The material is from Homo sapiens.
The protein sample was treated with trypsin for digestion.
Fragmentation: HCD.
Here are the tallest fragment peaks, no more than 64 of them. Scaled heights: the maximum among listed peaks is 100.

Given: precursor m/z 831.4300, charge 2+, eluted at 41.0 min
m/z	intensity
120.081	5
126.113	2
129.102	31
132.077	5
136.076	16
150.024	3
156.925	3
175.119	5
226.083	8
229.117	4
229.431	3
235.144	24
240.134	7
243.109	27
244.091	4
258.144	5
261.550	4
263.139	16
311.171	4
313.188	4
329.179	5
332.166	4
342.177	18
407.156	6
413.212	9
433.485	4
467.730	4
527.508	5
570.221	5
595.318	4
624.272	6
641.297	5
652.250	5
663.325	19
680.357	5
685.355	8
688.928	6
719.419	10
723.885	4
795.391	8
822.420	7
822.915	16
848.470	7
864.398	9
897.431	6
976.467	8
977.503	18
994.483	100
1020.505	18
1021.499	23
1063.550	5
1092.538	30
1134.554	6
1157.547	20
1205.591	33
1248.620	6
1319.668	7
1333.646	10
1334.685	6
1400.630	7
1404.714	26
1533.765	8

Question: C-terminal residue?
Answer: The residue is arginine (R).

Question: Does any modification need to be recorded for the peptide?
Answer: The answer is no.

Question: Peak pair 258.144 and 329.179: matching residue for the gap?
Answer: The step is 71.035; alanine (A) has residue mass 71.037 and matches it.

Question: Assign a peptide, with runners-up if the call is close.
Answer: KEAQLDEEGQFLVR (0.99)

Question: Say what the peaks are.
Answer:
mz,ion
1092.538,y9
1404.714,y12
977.503,y8
822.915,precursor-NH3^2+
719.419,y6
1533.765,y13
685.355,b6
240.134,b2-H2O
822.420,precursor-H2O^2+
848.470,y7
175.119,y1
120.081,immonium F
258.144,b2
329.179,b3
311.171,b3-H2O
313.188,internal-AQL

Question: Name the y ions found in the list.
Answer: y1, y6, y7, y8, y9, y12 and y13.

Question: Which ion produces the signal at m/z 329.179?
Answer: m/z 329.179 = b3; the first 3 residues (KEA), charge 1+.